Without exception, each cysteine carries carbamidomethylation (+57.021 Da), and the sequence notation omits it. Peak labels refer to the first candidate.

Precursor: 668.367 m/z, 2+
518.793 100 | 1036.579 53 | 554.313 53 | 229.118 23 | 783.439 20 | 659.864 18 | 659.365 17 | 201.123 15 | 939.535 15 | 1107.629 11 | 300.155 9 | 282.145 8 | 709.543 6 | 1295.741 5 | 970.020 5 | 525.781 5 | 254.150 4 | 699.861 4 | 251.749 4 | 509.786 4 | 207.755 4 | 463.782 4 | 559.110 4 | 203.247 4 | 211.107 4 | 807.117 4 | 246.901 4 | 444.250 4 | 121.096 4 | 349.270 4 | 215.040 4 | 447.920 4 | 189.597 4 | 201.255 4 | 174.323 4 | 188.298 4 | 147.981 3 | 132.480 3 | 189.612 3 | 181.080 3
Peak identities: 518.793 [y9++], 1036.579 [y9], 554.313 [y10++], 229.118 [b2], 783.439 [y6], 659.864 [p-H2O++ iso1], 659.365 [p-H2O++], 201.123 [a2], 939.535 [y8], 1107.629 [y10], 300.155 [b3], 282.145 [b3-H2O], 254.150 [PGV internal], 509.786 [y9-H2O++], 211.107 [b2-H2O]
Candidate: EVAPGVLTKHGK(+100.02) (confidence 0.35)

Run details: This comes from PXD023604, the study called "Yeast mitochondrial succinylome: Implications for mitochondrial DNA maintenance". Sample: Saccharomyces cerevisiae. The study maps lysine succinylation of proteins in purified mitochondria of Saccharomyces cerevisiae. Mitoplasts from wild type and an LSC1 deletion strain (succinyl-CoA ligase subunit) were analysed in biological triplicates, with anti-succinyllysine enrichment and a protein background aliquot. Recorded for this sample: material: mitochondria (mitoplasts); genotype: wild type; extract: anti-succinyllysine enrichment. Peptides were produced with trypsin as the protease. Instrument: LTQ Orbitrap Elite (fragmentation by HCD).